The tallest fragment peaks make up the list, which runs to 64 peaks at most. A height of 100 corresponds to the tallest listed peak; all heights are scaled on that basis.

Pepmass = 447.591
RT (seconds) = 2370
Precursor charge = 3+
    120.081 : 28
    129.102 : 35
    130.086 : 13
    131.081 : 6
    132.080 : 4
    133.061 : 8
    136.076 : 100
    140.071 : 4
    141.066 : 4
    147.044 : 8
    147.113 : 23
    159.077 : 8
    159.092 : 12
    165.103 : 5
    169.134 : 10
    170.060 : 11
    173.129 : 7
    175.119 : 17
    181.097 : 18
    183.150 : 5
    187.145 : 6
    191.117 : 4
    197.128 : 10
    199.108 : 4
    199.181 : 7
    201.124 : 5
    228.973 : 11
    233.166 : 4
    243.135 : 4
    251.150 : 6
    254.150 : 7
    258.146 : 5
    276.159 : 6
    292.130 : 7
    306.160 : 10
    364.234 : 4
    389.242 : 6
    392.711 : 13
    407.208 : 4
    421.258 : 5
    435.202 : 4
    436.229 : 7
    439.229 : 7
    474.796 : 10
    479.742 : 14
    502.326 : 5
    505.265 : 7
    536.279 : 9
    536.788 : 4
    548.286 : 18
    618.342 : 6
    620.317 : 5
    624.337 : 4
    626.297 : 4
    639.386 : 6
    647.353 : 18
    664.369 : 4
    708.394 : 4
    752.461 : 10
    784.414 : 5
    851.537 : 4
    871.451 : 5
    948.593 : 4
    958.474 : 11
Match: no reliable match

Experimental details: Conditions of this sample: organism: Metallosphaera javensis and Candidatus Micrarchaeota ARM-1; material: whole cells; treatment: co-culture with symbiont ARM-1. enzyme=trypsin. Instrument and fragmentation method: Orbitrap Exploris 480, HCD.